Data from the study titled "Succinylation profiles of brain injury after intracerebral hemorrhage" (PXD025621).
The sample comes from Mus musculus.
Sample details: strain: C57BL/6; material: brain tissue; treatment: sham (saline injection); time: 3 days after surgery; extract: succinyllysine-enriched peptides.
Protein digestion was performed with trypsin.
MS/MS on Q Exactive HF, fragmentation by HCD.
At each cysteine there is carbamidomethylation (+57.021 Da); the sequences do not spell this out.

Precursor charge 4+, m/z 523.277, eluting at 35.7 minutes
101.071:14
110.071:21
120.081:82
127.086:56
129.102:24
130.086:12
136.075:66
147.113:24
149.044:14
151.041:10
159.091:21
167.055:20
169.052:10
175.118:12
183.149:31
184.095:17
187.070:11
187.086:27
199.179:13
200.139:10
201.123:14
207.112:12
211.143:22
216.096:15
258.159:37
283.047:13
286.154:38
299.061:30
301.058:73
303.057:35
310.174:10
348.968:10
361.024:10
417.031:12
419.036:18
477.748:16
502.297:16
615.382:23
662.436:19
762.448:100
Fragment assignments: y1 +K (147.113) | y2 +Y (310.174) | y7^2 (477.748) | y1-H2O (129.102) | y1-NH3 (130.086) | a2 (207.112) | imm. Q (101.071) | imm. H (110.071) | imm. F (120.081) | imm. Y (136.075) | imm. W (159.091)
Sequence: FSQIGELYVVHHLWAYK (prob. 55%); else none of these (prob. 45%)